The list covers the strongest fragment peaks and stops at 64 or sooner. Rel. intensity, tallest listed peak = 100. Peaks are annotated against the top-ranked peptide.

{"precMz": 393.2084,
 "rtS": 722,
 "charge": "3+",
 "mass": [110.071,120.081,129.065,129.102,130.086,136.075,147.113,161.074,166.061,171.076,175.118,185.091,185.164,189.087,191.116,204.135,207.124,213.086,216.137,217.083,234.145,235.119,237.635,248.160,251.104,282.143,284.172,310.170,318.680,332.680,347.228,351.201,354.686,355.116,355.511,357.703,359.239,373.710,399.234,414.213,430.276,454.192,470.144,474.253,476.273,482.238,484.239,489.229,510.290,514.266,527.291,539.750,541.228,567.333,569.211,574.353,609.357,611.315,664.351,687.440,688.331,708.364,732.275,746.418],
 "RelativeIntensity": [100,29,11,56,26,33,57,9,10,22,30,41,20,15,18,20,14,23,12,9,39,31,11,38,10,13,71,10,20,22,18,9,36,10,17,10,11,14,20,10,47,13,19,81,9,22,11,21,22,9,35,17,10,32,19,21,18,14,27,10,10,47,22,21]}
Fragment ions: imm. H = 110.07, y1 = 147.11, y1-H2O = 129.10, b4 = 527.29, imm. Y = 136.08, imm. F = 120.08, b5 = 664.35, y1-NH3 = 130.09, b5(2+) = 332.68, y2 = 204.14, b3 = 399.23, b3-H2O(2+) = 191.12, b6(2+) = 414.21, y3 = 351.20, y4 = 514.27
Proposed sequence: RIEQHYFGK
Assignment confidence: 99%
Monoisotopic mass: 1176.6040 Da; Explained intensity: 31%; Bonds covered: 6 of 8; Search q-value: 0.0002; Protein: Metaxin-2 (MTX2, F6RBN9); Order taken from the database: R1-E3

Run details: Source species: Bos taurus. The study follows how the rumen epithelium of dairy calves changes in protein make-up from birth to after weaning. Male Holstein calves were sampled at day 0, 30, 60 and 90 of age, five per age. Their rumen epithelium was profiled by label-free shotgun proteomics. Recorded for this sample: strain: Holstein; material: rumen epithelium. Protein digestion was performed with trypsin. Spectra were recorded on Q Exactive HF using HCD fragmentation.